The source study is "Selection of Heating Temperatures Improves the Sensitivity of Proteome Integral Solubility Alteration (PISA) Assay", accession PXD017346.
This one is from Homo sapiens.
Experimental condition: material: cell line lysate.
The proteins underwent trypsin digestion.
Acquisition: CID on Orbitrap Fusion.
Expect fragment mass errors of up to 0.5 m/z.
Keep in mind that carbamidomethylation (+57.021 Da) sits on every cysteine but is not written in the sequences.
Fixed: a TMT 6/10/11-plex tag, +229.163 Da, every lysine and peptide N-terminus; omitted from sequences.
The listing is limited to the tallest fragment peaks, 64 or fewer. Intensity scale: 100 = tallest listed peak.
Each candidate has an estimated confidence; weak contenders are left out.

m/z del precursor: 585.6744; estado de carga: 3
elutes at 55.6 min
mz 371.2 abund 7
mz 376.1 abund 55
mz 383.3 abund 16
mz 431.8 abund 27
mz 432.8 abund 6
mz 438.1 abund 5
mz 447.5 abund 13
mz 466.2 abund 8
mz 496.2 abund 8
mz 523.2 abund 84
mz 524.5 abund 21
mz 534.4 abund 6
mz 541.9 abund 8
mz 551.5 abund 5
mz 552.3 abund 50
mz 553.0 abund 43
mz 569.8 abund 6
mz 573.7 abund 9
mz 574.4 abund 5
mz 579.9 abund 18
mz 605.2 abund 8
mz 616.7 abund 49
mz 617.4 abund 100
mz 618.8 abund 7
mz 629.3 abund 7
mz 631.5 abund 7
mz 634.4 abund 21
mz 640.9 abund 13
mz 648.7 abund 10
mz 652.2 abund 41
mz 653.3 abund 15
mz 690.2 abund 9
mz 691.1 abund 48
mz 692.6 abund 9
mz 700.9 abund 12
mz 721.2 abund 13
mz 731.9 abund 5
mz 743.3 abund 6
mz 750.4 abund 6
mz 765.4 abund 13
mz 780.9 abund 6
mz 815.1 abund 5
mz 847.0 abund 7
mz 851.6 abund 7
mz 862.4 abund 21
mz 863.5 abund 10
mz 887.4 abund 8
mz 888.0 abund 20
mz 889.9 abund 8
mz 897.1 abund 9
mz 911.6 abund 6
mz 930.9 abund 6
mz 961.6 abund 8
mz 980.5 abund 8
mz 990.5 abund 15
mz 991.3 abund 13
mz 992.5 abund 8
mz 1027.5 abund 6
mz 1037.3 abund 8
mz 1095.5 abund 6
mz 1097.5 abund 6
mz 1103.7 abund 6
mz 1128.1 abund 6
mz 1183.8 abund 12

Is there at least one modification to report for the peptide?
Negative.

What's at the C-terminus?
K, that is, lysine.

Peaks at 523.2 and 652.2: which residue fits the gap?
Difference 129.0, in line with glutamate (E) (residue mass 129.0).

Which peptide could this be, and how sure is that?
DFLSGIQIEFK
Match confidence: 99%

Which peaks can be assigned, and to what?
376.1 (y1), 383.3 (y4 2+), 431.8 (b6 2+), 438.1 (y5-H2O 2+), 447.5 (y5 2+), 496.2 (b7 2+), 523.2 (y2), 552.3 (b8 2+), 579.9 (parent-H2O 3+), 605.2 (b3), 616.7 (b9 2+), 652.2 (y3), 653.3 (y3 iso1), 690.2 (b10 2+), 765.4 (y4), 862.4 (b6), 863.5 (b6 iso1), 990.5 (b7)

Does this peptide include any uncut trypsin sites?
None.

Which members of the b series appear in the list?
b3, b6, b7, b8, b9 and b10.